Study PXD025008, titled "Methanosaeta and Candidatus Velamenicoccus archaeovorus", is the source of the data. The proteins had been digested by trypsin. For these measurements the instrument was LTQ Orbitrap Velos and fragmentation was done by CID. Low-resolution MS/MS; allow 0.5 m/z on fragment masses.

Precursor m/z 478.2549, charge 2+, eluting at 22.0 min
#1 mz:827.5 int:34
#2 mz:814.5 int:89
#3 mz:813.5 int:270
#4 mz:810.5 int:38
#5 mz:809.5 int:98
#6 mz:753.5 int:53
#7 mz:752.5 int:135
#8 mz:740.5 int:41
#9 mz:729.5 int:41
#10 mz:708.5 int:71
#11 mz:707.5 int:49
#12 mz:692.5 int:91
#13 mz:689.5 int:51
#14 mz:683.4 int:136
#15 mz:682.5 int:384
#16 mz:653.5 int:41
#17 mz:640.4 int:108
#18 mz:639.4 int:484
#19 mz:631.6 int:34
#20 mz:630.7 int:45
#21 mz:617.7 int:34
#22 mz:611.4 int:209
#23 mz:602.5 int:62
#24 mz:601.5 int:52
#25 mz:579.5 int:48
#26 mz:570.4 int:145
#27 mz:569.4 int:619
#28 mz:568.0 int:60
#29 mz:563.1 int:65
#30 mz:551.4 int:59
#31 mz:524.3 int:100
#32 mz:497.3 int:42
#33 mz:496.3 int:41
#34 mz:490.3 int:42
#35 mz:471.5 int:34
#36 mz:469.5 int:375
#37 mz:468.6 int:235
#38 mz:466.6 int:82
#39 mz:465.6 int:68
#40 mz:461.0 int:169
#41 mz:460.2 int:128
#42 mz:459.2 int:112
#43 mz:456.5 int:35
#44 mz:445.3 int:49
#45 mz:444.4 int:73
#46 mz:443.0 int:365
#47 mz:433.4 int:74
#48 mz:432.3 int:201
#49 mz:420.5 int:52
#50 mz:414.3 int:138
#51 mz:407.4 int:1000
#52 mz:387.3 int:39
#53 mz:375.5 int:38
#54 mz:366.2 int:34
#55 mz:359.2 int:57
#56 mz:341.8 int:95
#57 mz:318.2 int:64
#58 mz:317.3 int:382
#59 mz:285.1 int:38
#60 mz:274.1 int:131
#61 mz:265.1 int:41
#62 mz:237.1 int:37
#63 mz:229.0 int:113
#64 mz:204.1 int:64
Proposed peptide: AAMLHDIGK
How sure: almost certain, 99%
Mods: none
Formula: C41H70N12O12S
Theoretical neutral mass: 954.4957 Da
Bonds covered: 8 of 8
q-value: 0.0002
Observed mass: 954.495 Da
Peak identities:
  204.1 y2
  274.1 b3
  317.3 y3
  341.8 y6^2
  387.3 b4
  407.4 y7^2
  414.3 y4-H2O
  432.3 y4
  433.4 y4 13C
  443.0 y8^2
  469.5 prec-H2O^2
  496.3 a5
  524.3 b5
  551.4 y5-H2O
  569.4 y5
  570.4 y5 13C
  611.4 a6
  639.4 b6
  640.4 b6 13C
  682.5 y6
  683.4 y6 13C
  752.5 b7
  753.5 b7 13C
  809.5 b8
  810.5 b8 13C
  813.5 y7
  814.5 y7 13C